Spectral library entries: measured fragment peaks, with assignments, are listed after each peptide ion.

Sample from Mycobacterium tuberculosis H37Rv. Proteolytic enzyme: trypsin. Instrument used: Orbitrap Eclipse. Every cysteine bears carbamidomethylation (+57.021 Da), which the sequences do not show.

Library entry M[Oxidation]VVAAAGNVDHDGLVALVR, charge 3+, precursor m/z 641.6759
[
110.07|286 [imm(H)]
119.05|1000
120.08|337
136.08|480
143.12|238
147.65|248
147.67|660
155.12|254
171.11|351
171.15|261
175.12|604 [y1]
181.67|311
183.15|214
197.13|215
201.12|360
219.12|889 [a2]
247.11|362 [b2]
249.16|290
283.14|259
346.18|388 [b3]
401.22|261
589.28|299
682.87|246 [y13²⁺]
683.37|327 [y13²⁺+i]
718.39|307 [y14²⁺]
727.48|311 [y7]
753.90|280 [y15²⁺]
789.43|601 [y16²⁺]
795.89|240
813.43|627
838.96|389 [y17²⁺]
843.42|235
853.44|254
863.42|228
926.52|378
979.58|289 [y9]
1015.45|364
1084.55|300
1094.58|396 [y10]
1112.57|530
]
Probability correct: 99%

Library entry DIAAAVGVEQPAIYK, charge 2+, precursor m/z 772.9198
[
129.10|88 [y1-H2O]
143.08|68 [internal AA]
169.10|144 [internal PA]
181.66|92
201.12|635 [a2]
214.12|154 [internal AAA]
229.12|377 [b2]
256.17|70 [internal IAA]
258.11|120 [internal EQ]
282.18|108 [internal PAI]
284.16|64
286.14|77 [internal GVE]
300.16|701 [b3]
310.18|313 [y2]
326.17|70
327.20|63 [internal IAAA]
329.15|208
357.18|89 [internal VEQ]
371.19|604 [b4]
397.21|76
414.24|75 [a5]
423.26|73 [y3]
428.22|93
442.23|393 [b5]
499.26|70
541.30|66 [b6]
572.28|70
582.29|64
591.35|760 [y5]
598.32|74 [b7]
695.37|124
701.40|70
702.38|177 [y6-NH3]
719.41|60 [y6]
848.45|258 [y7]
947.52|149 [y8]
1004.54|1000 [y9]
1103.61|342 [y10]
1174.65|235 [y11]
1245.68|82 [y12]
]
Probability correct: 99%